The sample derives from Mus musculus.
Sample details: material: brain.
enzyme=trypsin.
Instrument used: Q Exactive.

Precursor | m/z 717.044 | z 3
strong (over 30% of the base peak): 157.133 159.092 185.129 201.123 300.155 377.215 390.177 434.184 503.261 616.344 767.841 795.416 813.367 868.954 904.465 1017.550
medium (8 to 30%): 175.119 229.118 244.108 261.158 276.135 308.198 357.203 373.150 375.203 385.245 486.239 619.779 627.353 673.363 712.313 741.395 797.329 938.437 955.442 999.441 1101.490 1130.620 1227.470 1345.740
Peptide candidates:
#1 LADLFGWSQLIYNHITTR isolated at M+1 55%
#2 LADLFGWSQ[Deamidated]LIYNHITTR 10%
#3 another sequence or form 35%
Observed mass: 2148.110 Da (M+1 peak)
Fragment annotation (first sequence): [(157.133, "a2"), (159.092, "immonium W"), (175.119, "y1"), (185.129, "b2"), (201.123, "int DL-CO"), (229.118, "int DL"), (244.108, "int GW"), (261.158, "int LF"), (300.155, "b3"), (377.215, "y3"), (627.353, "y5"), (673.363, "y11++"), (741.395, "y6"), (904.465, "y7"), (1017.550, "y8"), (1130.620, "y9"), (1345.740, "y11")]